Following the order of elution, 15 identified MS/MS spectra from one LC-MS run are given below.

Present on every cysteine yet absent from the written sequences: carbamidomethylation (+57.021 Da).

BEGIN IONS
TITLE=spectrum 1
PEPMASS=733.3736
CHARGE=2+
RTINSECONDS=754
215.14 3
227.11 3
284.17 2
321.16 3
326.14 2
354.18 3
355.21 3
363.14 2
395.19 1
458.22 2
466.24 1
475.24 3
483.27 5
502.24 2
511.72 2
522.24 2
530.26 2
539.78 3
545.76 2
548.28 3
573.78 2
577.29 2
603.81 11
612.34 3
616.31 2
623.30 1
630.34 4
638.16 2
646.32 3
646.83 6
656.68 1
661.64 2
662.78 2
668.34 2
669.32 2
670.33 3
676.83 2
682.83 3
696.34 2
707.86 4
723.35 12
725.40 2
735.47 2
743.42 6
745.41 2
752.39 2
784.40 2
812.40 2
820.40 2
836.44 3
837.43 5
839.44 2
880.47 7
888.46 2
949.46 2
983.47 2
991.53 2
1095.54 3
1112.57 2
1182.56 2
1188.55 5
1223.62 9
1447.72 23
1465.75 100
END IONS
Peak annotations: 215.14 a2, 284.17 y2, 355.21 y3, 458.22 b4, 466.24 y4-NH3, 483.27 y4, 539.78 y9-NH3++, 548.28 y9++, 603.81 y10-NH3++, 630.34 y5, 676.83 y11++, 723.35 b6, 743.42 y6, 836.44 b7, 880.47 y7, 991.53 y8-NH3, 1223.62 y10, 1465.75 p
Interpretation: IEQSQHLFQAHK (high, 99%)
Calculated mass: 1464.7474 Da; From protein: ADP ribosylation factor interacting protein 1 (ARFIP1, F1MAV2); Protein positions: 321-332; Precursor neutral mass: 1464.733 Da

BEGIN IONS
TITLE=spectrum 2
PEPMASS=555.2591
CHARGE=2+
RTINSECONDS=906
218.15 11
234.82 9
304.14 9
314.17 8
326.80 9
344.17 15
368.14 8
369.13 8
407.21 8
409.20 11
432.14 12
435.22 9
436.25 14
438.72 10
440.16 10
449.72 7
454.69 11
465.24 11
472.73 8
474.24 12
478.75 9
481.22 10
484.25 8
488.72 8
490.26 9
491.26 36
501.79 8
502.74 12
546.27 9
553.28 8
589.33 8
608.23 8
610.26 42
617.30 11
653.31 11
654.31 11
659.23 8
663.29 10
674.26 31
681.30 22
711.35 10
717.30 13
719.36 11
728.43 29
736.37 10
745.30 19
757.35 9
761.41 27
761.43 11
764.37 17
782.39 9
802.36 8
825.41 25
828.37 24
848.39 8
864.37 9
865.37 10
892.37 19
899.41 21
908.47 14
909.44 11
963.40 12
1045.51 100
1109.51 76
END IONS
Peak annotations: 368.14 b3-CH4SO, 432.14 b3, 436.25 y4, 481.22 b4-CH4SO, 610.26 b5-CH4SO, 674.26 b5, 681.30 b6-CH4SO, 745.30 b6, 761.41 y7-CH4SO, 825.41 y7, 828.37 b7-CH4SO, 864.37 a7, 865.37 a7 isotope, 892.37 b7, 899.41 b8-CH4SO, 963.40 b8, 1109.51 p
Interpretation: HM[Oxidation]M[Oxidation]LEAFAK (fairly high, 90%)
Calculated mass: 1108.5045 Da; From protein: Peroxisomal carnitine O-octanoyltransferase (CROT, O19094); Protein positions: 481-489; Precursor neutral mass: 1108.504 Da

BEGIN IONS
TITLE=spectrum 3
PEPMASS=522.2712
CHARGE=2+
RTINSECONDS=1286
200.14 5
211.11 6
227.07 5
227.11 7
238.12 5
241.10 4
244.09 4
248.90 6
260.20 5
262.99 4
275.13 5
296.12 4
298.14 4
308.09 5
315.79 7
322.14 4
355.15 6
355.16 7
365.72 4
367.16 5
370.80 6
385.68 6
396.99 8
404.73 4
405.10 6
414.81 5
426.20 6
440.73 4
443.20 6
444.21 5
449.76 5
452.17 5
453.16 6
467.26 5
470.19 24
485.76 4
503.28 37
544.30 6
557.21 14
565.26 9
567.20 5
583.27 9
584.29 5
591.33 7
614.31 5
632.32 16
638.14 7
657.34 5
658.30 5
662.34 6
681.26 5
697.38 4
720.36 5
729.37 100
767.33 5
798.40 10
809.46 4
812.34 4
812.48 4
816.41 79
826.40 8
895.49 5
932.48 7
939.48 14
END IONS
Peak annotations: 200.14 a2, 211.11 b2-NH3, 244.09 int. QD, 260.20 y2, 298.14 b3-NH3, 355.16 int. PEQ, 470.19 int. PEQD, 503.28 y4, 583.27 int. PEQDI, 614.31 y5-H2O, 632.32 y5, 729.37 y6, 798.40 y7-H2O, 816.41 y7
Interpretation: NLSPEQDIK (high, 99%)
Calculated mass: 1042.5295 Da; From protein: Acyl-coenzyme A thioesterase 9, mitochondrial (ACOT9, Q3SWX2); Protein positions: 156-164; Precursor neutral mass: 1042.528 Da

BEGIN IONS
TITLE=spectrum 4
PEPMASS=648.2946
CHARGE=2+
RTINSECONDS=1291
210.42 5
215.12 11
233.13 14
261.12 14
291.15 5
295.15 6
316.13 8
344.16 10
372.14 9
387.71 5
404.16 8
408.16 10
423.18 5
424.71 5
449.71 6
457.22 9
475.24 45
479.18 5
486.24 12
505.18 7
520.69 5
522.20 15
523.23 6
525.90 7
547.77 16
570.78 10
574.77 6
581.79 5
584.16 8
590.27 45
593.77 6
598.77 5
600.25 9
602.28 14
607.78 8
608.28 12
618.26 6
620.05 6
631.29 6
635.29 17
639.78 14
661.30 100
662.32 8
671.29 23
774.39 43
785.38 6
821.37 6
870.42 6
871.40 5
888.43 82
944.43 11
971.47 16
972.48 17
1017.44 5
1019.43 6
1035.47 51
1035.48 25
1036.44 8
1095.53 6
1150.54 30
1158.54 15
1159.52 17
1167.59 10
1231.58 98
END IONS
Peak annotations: 233.13 a2, 261.12 b2, 295.15 y2-NH3, 344.16 b3-CH4SO, 387.71 y6++, 408.16 b3, 475.24 y3, 505.18 b4-NH3, 522.20 b4, 574.77 y9++, 590.27 y4, 618.26 b5-NH3, 635.29 b5, 639.78 p-NH3++, 661.30 y5, 774.39 y6, 870.42 y7-H2O, 871.40 y7-NH3, 888.43 y7, 971.47 y8-CH4SO, 972.48 y8-CH4SO isotope, 1017.44 y8-H2O, 1035.47 y8
Interpretation: M[Oxidation]IM[Oxidation]NLADYHR (high, 99%)
Calculated mass: 1294.5798 Da; From protein: KH domain containing 3 like, subcortical maternal complex member (KHDC3L, E1BPE9); Protein positions: 200-209; Precursor neutral mass: 1294.575 Da

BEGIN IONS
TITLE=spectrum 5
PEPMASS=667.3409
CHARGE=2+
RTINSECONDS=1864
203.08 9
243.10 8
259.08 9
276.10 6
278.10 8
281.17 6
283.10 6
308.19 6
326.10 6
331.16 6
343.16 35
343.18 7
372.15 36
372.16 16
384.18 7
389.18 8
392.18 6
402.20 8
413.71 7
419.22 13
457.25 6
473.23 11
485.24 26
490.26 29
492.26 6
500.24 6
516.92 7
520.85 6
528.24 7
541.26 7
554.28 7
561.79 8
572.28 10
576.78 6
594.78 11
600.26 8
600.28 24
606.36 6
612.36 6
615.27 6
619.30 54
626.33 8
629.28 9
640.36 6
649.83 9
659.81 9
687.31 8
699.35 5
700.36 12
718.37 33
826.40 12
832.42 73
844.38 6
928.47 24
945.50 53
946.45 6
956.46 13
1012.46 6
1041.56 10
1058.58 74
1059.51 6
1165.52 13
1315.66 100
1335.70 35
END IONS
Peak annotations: 259.08 b2-NH3, 276.10 b2, 343.16 int. NVE, 372.15 b3-NH3, 389.18 b3, 402.20 y4-NH3, 419.22 y4, 473.23 y5-NH3, 485.24 b4-NH3, 490.26 y5, 619.30 y6, 700.36 y7-H2O, 718.37 y7, 832.42 y8, 928.47 y9-NH3, 945.50 y9, 1041.56 y10-NH3, 1058.58 y10
Interpretation: QM[Oxidation]LLNVEANSAK (high, 99%)
Calculated mass: 1332.6708 Da; From protein: Fibronectin type III and SPRY domain-containing protein 1 (FSD1, Q05B84); Protein positions: 31-42; Precursor neutral mass: 1332.667 Da

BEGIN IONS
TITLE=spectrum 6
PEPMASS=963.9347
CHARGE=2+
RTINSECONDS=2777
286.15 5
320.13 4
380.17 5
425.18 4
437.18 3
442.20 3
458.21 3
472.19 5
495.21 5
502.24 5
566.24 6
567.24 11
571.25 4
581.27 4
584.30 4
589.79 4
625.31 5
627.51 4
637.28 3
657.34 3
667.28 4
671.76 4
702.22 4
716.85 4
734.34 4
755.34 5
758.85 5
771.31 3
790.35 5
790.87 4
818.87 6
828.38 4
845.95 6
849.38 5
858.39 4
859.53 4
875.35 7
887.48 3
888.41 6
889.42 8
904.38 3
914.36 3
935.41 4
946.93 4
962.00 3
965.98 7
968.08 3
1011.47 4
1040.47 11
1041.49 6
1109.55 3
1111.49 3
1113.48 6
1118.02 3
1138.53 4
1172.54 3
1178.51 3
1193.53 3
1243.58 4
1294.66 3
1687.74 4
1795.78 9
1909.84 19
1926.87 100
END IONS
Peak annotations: 425.18 b5-NH3, 442.20 b5, 495.21 y4, 566.24 y5, 637.28 y6, 667.28 b7-NH3, 716.85 b15++, 734.34 y7, 755.34 b8, 790.35 b16++, 888.41 y9, 1172.54 y11, 1193.53 b12, 1243.58 y12, 1795.78 b18, 1926.87 p
Interpretation: NAGAQQNAHFPGPAAM[Oxidation]TDI (high, 99%)
Calculated mass: 1925.8690 Da; From protein: Band 4.1-like protein 5 (EPB41L5, Q58CU2); Protein positions: 484-502; Precursor neutral mass: 1925.855 Da

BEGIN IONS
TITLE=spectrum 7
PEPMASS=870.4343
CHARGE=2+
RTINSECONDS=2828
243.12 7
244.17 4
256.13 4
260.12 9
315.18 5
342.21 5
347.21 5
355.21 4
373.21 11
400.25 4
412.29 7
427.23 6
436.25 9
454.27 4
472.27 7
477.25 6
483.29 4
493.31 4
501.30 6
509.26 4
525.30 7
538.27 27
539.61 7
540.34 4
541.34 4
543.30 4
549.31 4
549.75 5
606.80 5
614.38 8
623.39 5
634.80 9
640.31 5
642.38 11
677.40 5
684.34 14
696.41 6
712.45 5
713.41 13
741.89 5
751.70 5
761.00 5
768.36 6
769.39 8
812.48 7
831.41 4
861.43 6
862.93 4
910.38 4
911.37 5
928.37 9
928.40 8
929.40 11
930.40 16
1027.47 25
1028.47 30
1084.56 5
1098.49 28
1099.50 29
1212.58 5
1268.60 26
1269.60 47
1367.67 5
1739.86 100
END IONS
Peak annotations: 373.21 b4, 454.27 b5-H2O, 472.27 b5, 538.27 y4, 549.75 y9++, 634.80 y11++, 642.38 b7, 684.34 y12++, 713.41 b8, 768.36 y6, 769.39 y14++, 812.48 b9, 861.43 p-H2O++, 910.38 y7-H2O, 911.37 y7-NH3, 928.40 y7, 1027.47 y8, 1028.47 y8 isotope, 1098.49 y9, 1099.50 y9 isotope, 1268.60 y11, 1367.67 y12, 1739.86 p
Interpretation: TTGLVGLAVCETPHER (high, 99%)
Calculated mass: 1738.8672 Da; From protein: NADH dehydrogenase [ubiquinone] 1 alpha subcomplex subunit 5 (NDUFA5, P23935); Protein positions: 8-23; Precursor neutral mass: 1738.854 Da

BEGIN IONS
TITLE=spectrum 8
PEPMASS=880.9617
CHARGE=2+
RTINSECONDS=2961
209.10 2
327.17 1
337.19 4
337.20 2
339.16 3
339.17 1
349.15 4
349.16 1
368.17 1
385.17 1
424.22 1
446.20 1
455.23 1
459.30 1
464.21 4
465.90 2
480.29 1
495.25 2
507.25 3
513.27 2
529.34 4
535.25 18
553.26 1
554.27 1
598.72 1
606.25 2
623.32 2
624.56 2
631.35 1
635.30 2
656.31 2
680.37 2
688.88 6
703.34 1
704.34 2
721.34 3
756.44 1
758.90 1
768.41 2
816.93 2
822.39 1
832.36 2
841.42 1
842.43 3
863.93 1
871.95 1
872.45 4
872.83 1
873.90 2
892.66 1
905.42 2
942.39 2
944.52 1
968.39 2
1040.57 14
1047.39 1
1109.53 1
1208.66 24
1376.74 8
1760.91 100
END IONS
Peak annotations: 327.17 int. GTPA, 337.19 int. PAPA, 385.17 b4, 424.22 int. PGTPA, 464.21 b5-H2O, 529.34 y5, 535.25 b6-H2O, 553.26 b6, 631.35 y13-H2O++, 688.88 y14++, 703.34 b8-H2O, 721.34 b8, 758.90 y16-H2O++, 871.95 p-H2O++, 905.42 b10, 1040.57 y10, 1208.66 y12, 1376.74 y14, 1760.91 p
Interpretation: EPGTPAPAPSTPEAAVLR (fairly high, 90%)
Calculated mass: 1759.9105 Da; Precursor neutral mass: 1759.909 Da

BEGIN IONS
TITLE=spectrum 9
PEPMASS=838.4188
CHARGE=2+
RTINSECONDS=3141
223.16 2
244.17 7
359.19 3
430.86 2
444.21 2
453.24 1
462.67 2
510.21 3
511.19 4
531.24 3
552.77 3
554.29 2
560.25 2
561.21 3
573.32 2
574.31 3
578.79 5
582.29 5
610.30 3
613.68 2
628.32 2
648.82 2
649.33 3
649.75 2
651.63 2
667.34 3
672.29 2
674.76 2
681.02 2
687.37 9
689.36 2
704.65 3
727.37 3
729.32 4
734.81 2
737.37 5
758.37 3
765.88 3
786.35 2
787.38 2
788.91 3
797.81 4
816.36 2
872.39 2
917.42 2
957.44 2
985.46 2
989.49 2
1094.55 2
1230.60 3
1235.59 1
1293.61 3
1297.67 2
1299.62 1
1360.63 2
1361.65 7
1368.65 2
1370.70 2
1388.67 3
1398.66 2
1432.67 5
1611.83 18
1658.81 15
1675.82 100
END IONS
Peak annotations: 244.17 y2, 359.19 y3, 453.24 b4, 554.29 a5, 573.32 y5, 582.29 b5, 687.37 y6, 729.32 b6, 737.37 y12++, 989.49 b8, 1094.55 y9, 1299.62 b11-H2O, 1360.63 y11, 1432.67 b12, 1675.82 p
Interpretation: TTIHEM[Oxidation]FLNTLDPK (high, 99%)
Calculated mass: 1674.8287 Da; From protein: Acyl-coenzyme A thioesterase 9, mitochondrial (ACOT9, Q3SWX2); Protein positions: 257-270; Precursor neutral mass: 1674.823 Da

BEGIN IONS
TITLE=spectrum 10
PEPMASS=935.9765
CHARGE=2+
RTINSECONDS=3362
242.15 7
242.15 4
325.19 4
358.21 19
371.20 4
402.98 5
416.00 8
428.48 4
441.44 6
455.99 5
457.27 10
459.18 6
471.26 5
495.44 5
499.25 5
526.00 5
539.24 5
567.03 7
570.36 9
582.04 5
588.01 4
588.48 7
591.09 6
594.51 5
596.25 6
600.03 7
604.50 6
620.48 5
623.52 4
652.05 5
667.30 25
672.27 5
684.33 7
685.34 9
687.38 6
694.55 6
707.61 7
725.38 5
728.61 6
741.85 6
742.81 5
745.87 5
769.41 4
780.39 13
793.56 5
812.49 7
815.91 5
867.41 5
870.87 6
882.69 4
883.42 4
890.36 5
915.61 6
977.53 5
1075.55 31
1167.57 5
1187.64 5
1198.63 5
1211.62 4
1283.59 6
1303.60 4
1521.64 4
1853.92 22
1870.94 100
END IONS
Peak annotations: 242.15 b2, 358.21 y3, 371.20 b3, 457.27 y4, 471.26 y8-H2O++, 499.25 b4, 570.36 y5, 667.30 b6-NH3, 684.33 b6, 780.39 b7-NH3, 812.49 y7, 1187.64 y10, 1283.59 b11-H2O
Interpretation: LQEQNAIDM[Oxidation]EIIVNPK (high, 99%)
Calculated mass: 1869.9506 Da; From protein: UTP--glucose-1-phosphate uridylyltransferase (UGP2, Q07130); Protein positions: 342-357; Precursor neutral mass: 1869.938 Da

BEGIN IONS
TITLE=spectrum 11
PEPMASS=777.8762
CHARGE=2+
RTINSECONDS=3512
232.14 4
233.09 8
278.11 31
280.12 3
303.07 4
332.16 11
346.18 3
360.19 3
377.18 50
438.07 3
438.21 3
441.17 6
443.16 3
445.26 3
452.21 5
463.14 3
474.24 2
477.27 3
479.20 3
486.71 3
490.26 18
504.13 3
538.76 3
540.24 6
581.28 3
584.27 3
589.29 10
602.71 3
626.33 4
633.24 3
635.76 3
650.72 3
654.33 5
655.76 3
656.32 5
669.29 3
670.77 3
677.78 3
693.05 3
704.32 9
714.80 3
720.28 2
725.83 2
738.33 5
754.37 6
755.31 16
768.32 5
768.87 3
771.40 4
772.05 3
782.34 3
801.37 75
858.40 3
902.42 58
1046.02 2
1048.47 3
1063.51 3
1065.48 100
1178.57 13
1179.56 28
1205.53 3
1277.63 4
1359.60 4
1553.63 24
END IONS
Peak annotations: 232.14 y2, 278.11 b2, 377.18 b3, 477.27 int. VIYT, 490.26 b4, 581.28 y10-NH3++, 589.29 y5, 704.32 y6, 754.37 b6, 768.87 p-H2O++, 801.37 y7, 902.42 y8, 1048.47 y9-NH3, 1065.48 y9, 1178.57 y10, 1277.63 y11
Interpretation: YNVIYTPDIEDGR (high, 99%)
Calculated mass: 1553.7362 Da; From protein: PIWIL3 (PIWIL3, E1B838); Protein positions: 159-171; Precursor neutral mass: 1553.738 Da

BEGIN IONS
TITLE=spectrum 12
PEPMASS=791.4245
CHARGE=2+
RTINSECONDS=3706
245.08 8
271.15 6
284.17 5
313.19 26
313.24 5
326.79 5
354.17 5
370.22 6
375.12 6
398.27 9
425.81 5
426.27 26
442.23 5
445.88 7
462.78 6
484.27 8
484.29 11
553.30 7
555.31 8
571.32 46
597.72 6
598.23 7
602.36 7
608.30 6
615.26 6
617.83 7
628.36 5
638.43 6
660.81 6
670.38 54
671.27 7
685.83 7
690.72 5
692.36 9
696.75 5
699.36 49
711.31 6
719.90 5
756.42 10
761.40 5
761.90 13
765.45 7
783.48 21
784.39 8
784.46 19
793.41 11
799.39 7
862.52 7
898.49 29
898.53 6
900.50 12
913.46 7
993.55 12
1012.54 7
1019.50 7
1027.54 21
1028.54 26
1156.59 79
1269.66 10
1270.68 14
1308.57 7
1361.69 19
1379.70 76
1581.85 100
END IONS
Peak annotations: 245.08 int. ED, 284.17 y2, 313.19 b3, 398.27 a4, 426.27 b4, 484.29 y4, 553.30 y5-H2O, 555.31 b5, 571.32 y5, 670.38 y6, 699.36 y12++, 765.45 y7-H2O, 783.48 y7, 799.39 b7, 898.49 y8, 1027.54 y9, 1028.54 y9 isotope, 1156.59 y10, 1269.66 y11, 1270.68 y11 isotope, 1379.70 y12-H2O, 1581.85 p
Interpretation: ALQLEEDIVSVTHK (high, 99%)
Calculated mass: 1580.8410 Da; From protein: Tax1-binding protein 1 homolog (TAX1BP1, Q2KJE0); Protein positions: 231-244; Precursor neutral mass: 1580.834 Da

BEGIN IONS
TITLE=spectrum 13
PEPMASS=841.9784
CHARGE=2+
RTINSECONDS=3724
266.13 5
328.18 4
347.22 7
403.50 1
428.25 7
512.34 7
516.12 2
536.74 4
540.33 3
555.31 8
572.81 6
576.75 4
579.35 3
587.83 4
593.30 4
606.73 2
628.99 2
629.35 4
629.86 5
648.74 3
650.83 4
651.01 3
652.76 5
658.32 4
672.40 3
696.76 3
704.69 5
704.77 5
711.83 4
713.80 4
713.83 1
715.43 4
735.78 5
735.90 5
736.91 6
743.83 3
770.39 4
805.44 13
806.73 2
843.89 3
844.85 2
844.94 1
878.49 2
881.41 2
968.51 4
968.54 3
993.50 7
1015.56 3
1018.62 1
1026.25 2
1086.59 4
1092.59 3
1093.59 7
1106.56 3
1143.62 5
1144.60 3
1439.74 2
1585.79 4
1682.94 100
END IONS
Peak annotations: 328.18 b3, 347.22 y3, 512.34 a5, 540.33 b5, 579.35 b6-H2O, 715.43 y7, 735.90 y14++, 805.44 b8, 878.49 y8, 968.51 b9, 1015.56 y9, 1086.59 y10, 1143.62 y11, 1682.94 p
Interpretation: VIDVIGAHYPGTLTVK (fairly high, 90%)
Calculated mass: 1681.9403 Da; From protein: Galactocerebrosidase (GALC, A0AAA9SDL9); Protein positions: 251-266; Precursor neutral mass: 1681.942 Da

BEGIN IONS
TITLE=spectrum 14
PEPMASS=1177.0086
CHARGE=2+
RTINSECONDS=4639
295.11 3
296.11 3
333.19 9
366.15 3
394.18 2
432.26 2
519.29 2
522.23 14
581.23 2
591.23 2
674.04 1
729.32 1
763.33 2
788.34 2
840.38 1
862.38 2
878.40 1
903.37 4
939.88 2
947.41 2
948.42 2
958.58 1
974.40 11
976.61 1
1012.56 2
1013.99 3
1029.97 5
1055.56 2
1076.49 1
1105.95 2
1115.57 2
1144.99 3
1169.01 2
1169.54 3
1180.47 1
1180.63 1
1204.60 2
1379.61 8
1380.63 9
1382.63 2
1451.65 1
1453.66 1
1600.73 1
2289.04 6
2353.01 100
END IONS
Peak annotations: 295.11 b2, 333.19 y2, 366.15 int. M[Oxidation]FA, 394.18 b3, 432.26 y3, 522.23 b4, 878.40 y7, 903.37 b7, 947.41 y8-H2O, 948.42 y8-NH3, 974.40 b8, 1029.97 y18++, 1379.61 y12, 2353.01 p
Interpretation: FM[Oxidation]VQSM[Oxidation]FAPTDTSDMEAVWK (fairly high, 90%)
Calculated mass: 2352.0112 Da; Precursor neutral mass: 2352.003 Da

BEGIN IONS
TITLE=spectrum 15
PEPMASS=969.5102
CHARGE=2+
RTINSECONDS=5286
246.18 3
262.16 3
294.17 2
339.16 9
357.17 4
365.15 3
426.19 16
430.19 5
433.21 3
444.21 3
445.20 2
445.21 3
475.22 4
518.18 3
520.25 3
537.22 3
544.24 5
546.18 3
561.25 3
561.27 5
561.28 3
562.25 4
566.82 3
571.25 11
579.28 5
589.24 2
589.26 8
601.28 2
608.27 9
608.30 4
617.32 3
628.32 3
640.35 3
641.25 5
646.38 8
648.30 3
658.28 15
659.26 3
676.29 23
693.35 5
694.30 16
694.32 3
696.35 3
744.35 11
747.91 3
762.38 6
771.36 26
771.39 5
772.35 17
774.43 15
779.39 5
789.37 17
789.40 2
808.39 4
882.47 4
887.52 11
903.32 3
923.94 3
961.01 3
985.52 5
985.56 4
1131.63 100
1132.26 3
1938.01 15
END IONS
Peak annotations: 246.18 y2, 339.16 b3-H2O, 357.17 b3, 426.19 b4-H2O, 444.21 b4, 589.26 b5-H2O, 646.38 y6, 676.29 b6-H2O, 694.30 b6, 747.91 y14++, 774.43 y8, 789.37 b7-H2O, 887.52 y9, 961.01 p-NH3++, 1131.63 y11, 1938.01 p
Interpretation: ELNSYSIPFLGADVSVVK (fairly high, 90%)
Calculated mass: 1937.0146 Da; From protein: Saccharopine dehydrogenase-like oxidoreductase (SCCPDH, Q3T067); Protein positions: 240-257; Precursor neutral mass: 1937.006 Da

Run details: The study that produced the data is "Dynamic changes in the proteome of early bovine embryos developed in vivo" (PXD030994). The sample originates from Bos taurus. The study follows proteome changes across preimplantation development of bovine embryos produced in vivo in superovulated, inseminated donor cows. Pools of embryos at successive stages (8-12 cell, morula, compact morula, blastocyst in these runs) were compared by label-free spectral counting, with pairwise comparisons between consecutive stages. Embryo pools lysed, reduced, alkylated and Trypsin/LysC digested with PreOmics iST kit; one embryo-equivalent (~300 ng) on Aurora C18 nanoLC column, 120 min gradient, timsTOF Pro DDA-PASEF; spectral counting quantification. Recorded for this sample: strain: Holstein (donor dams); material: pooled embryos; setting: developed in vivo; time: 8-12 cell stage. Peptides were produced with trypsin as the protease. Analysis was carried out on timsTOF Pro.